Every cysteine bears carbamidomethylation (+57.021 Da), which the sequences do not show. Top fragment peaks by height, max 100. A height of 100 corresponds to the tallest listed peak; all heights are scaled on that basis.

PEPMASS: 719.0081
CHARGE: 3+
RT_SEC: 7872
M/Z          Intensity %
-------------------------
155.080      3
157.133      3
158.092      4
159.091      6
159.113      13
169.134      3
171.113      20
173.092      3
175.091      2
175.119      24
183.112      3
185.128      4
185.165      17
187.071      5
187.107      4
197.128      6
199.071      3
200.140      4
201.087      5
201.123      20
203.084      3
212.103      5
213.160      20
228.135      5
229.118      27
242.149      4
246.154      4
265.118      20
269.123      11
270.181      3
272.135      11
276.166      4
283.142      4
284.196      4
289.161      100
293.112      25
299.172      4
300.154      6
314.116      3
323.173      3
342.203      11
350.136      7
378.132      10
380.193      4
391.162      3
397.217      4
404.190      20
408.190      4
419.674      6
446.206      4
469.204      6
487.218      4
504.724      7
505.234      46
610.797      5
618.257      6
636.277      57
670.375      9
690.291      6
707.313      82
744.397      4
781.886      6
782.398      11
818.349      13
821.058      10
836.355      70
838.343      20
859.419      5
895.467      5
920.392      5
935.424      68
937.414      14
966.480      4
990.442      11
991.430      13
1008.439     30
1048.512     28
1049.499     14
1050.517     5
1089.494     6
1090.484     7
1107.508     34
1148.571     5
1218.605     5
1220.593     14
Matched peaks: 175.119 [y1 +R]; 289.161 [y2 +N]; 404.190 [y3 +D]; 505.234 [y4 +T]; 636.277 [y5 +M]; 707.313 [y6 +A]; 836.355 [y7 +E]; 935.424 [y8 +V]; 1048.512 [y9 +I]; 1218.605 [y11 +AV]; 293.112 [b2 +YE]; 350.136 [b3 +G]; 838.343 [b8]; 937.414 [b9 +V]; 1008.439 [b10 +A]; 1107.508 [b11 +V]; 1220.593 [b12 +I]; 158.092 [y1-NH3]; 272.135 [y2-NH3]; 487.218 [y4-H2O]; 618.257 [y5-H2O]; 690.291 [y6-NH3]; 818.349 [y7-H2O]; 990.442 [b10-H2O]; 1089.494 [b11-H2O]; 1090.484 [b11-NH3]; 265.118 [a2]; 155.080 [int(GP)]; 171.113 [int(VA)]; 173.092 [int(EA-CO)]; 175.091 [int(AM-CO)]; 185.165 [int(VI-CO)]; 187.071 [int(EG)]; 201.087 [int(EA)]; 201.123 [int(VE-CO)]; 203.084 [int(AM)]; 212.103 [int(PN)]; 213.160 [int(VI)]; 228.135 [int(GVA)]; 229.118 [int(VE)]; 269.123 [int(GPN)]; 270.181 [int(VAV)]; 284.196 [int(AVI)]; 300.154 [int(VEA)]; 342.203 [int(IVE)]
Top candidate: YEGYGPNGVAVIVEAMTDNR
Assignment confidence: 99%
Chemical formula: C93H143N25O32S
Monoisotopic mass: 2154.0052 Da
Explained intensity: 80%
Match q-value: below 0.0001
Source protein: Probable transcriptional regulatory protein SPO1072 (SPO1072, Q5LUI2)
Location: 86-105
Species: Ruegeria pomeroyi

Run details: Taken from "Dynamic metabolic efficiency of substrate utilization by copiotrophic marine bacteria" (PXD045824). Species in the dataset: Alteromonas macleodii and Ruegeria pomeroyi DSS-3. Sample details: strain: DSS-3; material: cells; medium: acetate. Cleavage enzyme: trypsin. Instrument of acquisition: Orbitrap Fusion.